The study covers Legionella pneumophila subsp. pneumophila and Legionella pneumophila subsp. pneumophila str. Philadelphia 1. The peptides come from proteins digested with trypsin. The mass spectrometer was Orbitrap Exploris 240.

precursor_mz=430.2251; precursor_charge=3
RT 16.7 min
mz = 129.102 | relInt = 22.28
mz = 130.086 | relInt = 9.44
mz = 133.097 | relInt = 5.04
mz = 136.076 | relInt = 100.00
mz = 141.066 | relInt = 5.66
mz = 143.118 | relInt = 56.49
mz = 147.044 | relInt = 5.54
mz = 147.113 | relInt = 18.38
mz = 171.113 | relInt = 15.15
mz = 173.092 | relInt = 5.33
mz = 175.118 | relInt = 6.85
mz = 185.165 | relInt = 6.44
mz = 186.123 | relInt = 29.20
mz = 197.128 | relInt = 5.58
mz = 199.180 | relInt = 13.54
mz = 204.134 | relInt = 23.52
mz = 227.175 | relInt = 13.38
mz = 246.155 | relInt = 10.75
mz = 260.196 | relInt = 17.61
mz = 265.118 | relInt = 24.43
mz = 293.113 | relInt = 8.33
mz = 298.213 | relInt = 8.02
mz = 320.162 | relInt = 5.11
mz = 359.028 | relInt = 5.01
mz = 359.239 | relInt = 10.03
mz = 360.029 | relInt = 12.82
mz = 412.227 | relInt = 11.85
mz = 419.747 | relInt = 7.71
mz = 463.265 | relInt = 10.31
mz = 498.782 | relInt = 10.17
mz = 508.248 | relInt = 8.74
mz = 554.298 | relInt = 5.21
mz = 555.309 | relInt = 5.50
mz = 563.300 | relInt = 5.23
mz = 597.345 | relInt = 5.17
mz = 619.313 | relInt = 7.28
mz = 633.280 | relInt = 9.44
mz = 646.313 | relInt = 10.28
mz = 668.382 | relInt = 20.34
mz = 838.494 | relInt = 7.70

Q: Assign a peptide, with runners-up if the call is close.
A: YEASGIAK(cam)HGAK
ID confidence: 0.85

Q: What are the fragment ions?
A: 129.102 (y1-H2O+), 130.086 (y1-NH3+), 136.076 (Y immonium), 143.118 (int(GI-CO)), 147.113 (y1+), 171.113 (int(GI)), 265.118 (a2+), 293.113 (b2+), 412.227 (y4+), 419.747 (y8++), 463.265 (y9++), 498.782 (y10++), 554.298 (y11-H2O++), 563.300 (y11++), 597.345 (y5+), 668.382 (y6+), 838.494 (y8+)

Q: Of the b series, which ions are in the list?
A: b2.

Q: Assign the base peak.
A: m/z 136.076 is due to Y immonium, that is, the immonium ion of tyrosine.

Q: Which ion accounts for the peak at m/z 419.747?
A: m/z 419.747 is identified as y8++, representing the last 8 residues (GIAKHGAK), charge 2+.

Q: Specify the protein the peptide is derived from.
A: Propionyl CoA carboxylase beta subunit (lpg1827, Q5ZUH1, Legionella pneumophila), residues 385 to 396.